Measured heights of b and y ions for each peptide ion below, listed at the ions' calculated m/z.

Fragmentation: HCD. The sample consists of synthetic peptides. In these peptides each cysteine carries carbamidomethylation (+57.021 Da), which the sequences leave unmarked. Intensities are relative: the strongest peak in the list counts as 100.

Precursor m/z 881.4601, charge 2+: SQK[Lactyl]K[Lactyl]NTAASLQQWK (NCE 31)
147.113 22 y1
216.098 45 b2
333.192 37 y2
416.214 100 b3
461.251 18 y3
487.251 11 b8(2+)
587.309 1 b10(2+)
589.309 21 y4
616.330 33 b4
651.338 3 b11(2+)
673.857 3 y11(2+)
702.393 21 y5
715.368 1 b12(2+)
730.373 2 b5
773.915 8 y12(2+)
789.425 40 y6
808.407 1 b13(2+)
860.462 49 y7
902.458 3 b7
931.500 45 y8
973.495 1 b8
1032.547 38 y9
1060.527 1 b9
1146.590 69 y10
1173.611 1 b10
1346.706 25 y11
1429.728 4 b12
1546.822 13 y12
1615.807 1 b13

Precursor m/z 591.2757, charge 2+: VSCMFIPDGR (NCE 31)
175.119 25 y1
187.108 17 b2
232.140 86 y2
347.138 15 b3
347.167 5 y3
444.220 100 y4
478.179 5 b4
498.225 4 y8(2+)
557.304 43 y5
625.247 1 b5
704.373 79 y6
835.413 48 y7
995.444 27 y8
1082.476 13 y9

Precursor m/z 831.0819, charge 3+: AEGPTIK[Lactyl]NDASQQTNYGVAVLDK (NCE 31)
147.113 52 y1
201.087 28 b2
258.108 13 b3
262.140 19 y2
351.213 3 y7(2+)
355.161 16 b4
375.224 61 y3
442.230 36 b8(2+)
456.209 29 b5
474.292 19 y4
535.262 10 b10(2+)
545.329 20 y5
569.293 6 b6
644.398 11 y6
668.349 18 y12(2+)
701.419 37 y7
757.360 1 b14(2+)
769.409 11 b7
814.382 100 b15(2+)
864.483 12 y8
978.525 28 y9
998.479 10 b9
1009.477 3 b19(2+)
1069.042 3 y19(2+)
1079.573 33 y10
1156.548 1 b11
1207.632 10 y11
1422.722 4 y13

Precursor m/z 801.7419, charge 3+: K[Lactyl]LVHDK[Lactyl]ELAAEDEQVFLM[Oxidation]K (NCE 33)
147.113 28 y1
294.148 31 y2
314.207 11 b2
407.232 23 y3
433.243 18 b6(2+)
497.764 62 b7(2+)
554.301 71 y4
554.306 71 b8(2+)
589.824 7 b9(2+)
653.369 21 y5
665.362 11 b5
865.478 23 b6
994.520 100 b7
1025.497 21 y8
1107.604 36 b8
1154.540 9 y9
1178.642 34 b9
1225.577 9 y10